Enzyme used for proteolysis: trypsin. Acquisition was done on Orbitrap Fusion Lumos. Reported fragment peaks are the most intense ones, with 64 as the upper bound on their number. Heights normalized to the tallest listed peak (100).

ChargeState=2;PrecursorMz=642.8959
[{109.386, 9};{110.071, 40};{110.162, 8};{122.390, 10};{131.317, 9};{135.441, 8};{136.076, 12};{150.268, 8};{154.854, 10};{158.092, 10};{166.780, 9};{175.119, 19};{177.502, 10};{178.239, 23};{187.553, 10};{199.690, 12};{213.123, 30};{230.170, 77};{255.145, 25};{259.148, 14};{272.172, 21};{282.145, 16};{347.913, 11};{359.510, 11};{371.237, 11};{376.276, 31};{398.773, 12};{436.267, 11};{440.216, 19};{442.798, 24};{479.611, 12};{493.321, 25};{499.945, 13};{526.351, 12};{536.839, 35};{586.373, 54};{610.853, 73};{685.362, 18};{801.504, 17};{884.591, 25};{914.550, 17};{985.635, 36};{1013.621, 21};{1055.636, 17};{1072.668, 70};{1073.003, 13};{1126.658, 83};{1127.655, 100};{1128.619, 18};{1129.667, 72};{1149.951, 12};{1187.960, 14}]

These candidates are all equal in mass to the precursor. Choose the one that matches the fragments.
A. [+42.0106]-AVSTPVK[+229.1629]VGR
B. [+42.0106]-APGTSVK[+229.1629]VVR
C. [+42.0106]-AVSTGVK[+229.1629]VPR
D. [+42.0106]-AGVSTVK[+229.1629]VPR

[+42.0106]-AVSTGVK[+229.1629]VPR, listed as C.

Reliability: very strong
Fragment annotation: y1-NH3+ 158.09, y1+ 175.12, b2+ 213.12, whole tag 230.17, y2-NH3+ 255.15, y2+ 272.17, b3-H2O+ 282.15, y3+ 371.24, b5-H2O+ 440.22, y6++ 442.80, y7++ 493.32, y8++ 536.84, y9++ 586.37, y6+ 884.59, b7+ 914.55, y7+ 985.64, b8+ 1013.62, y8-NH3+ 1055.64, y8+ 1072.67